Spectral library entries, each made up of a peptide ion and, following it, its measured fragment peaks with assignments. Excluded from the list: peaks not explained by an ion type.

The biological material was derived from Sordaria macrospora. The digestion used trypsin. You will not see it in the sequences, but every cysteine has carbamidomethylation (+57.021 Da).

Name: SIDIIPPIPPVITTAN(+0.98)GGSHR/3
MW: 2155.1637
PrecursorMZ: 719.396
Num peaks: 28
173.129 118 a2
175.119 37 y1
183.149 21 int. IP-CO
195.112 32 int. PP
201.123 157 b2
211.143 24 int. IP
229.118 47 int. ID
308.196 143 int. IPP
316.150 506 b3
342.202 17 int. IDI
401.238 151 a4
405.246 28 int. PPIP
407.265 14 int. IPPV
411.223 51 b4-H2O
429.234 264 b4
513.253 193 y5
514.326 25 a5
542.316 24 b5
601.370 19 int. PPIPPV
628.278 58 y6
699.315 37 y7
800.362 27 y8
807.934 390 y16++
901.410 87 y9
1014.487 32 y10
1210.619 109 y12
1307.666 999 y13
1420.736 14 y14
Probability correct: 0.99

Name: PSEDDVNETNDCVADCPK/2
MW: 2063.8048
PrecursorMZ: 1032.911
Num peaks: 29
157.097 128 a2
167.082 183 b2-H2O
185.092 210 b2
226.154 115 y2-H2O
244.165 573 y2
296.123 258 b3-H2O
314.133 163 b3
404.196 826 y3
429.164 563 b4
447.136 114 int. SEDD
519.222 350 y4
526.179 314 b5-H2O
544.189 999 b5
590.260 778 y5
615.264 231 a6
625.245 168 b6-H2O
643.256 324 b6
689.328 167 y6
849.359 433 y7
886.337 195 b8
964.383 284 y8
984.389 141 y17++
1078.433 498 y9
1179.474 954 y10
1291.496 111 y11-NH3
1308.519 526 y11
1405.524 152 y12-NH3
1406.517 192 y12-NH3 M+1
1422.562 895 y12
Probability correct: 0.99